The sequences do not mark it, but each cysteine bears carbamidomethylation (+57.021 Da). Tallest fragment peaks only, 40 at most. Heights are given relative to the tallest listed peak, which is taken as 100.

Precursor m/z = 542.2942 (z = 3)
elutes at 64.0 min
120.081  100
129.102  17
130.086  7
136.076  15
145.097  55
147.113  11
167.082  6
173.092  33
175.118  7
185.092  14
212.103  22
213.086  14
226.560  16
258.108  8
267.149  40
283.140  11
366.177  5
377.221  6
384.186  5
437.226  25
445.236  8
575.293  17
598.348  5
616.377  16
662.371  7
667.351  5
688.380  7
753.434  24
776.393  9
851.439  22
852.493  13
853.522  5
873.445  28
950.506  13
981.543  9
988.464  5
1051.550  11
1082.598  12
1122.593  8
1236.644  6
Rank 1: TAEGALTEVHSILQR
How sure: firm, 99%
Formula: C69H117N21O24 | Mass error: +1.7 ppm | Share of listed intensity explained: 31% | Bonds covered: 9 of 14 | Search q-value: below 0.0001 | Protein: Flagellin (Ferpe_1849, H9UEF6) | Location: 75-89 | Organism: Fervidobacterium pennivorans | Measured neutral mass: 1623.861 Da | Termini: one end was not made by the enzyme
Explained peaks:
ion	m/z
a2	145.097
b2	173.092
y1	175.118
AEG internal	258.108
EVH internal	366.177
y6(2+)	377.221
y10(2+)	598.348
y5	616.377
y12(2+)	662.371
y6	753.434
y7	852.493
y8	981.543
y9	1082.598

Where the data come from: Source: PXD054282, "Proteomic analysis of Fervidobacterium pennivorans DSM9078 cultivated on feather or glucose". The sample was taken from Fervidobacterium pennivorans DSM 9078. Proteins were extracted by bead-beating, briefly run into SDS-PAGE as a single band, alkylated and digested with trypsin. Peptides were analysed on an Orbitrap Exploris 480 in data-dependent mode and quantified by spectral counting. Experimental condition: strain: DSM 9078; genome: CP003260. Proteins were subjected to digestion with trypsin. The peptides were measured on Orbitrap Exploris 480.